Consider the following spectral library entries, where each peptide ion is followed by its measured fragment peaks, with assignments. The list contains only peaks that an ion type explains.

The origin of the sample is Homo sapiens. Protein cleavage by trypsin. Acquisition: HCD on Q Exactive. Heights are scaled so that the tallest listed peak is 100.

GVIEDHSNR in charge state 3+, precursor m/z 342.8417
72.082 | 37.23% immonium V
84.045 | 8.57% immonium E-18
86.098 | 64.55% immonium L/I
102.056 | 9.06% immonium E
110.073 | 7.92% immonium H
112.090 | 4.30% immonium R-17
129.104 | 100.00% a_2
157.100 | 12.15% b_2
175.122 | 5.56% y_1
215.142 | 11.00% internal IE-28
243.138 | 3.63% internal IE
257.134 | 9.72% y_4(2+)
314.647 | 14.64% y_5(2+)
370.163 | 18.92% y_6-18(2+)
376.196 | 10.05% y_3
379.172 | 15.08% y_6(2+)
427.206 | 3.86% y_7-17(2+)
435.711 | 17.82% y_7(2+)
513.257 | 14.25% y_4
628.290 | 16.54% y_5
757.325 | 10.75% y_6
Assignment confidence: 0.99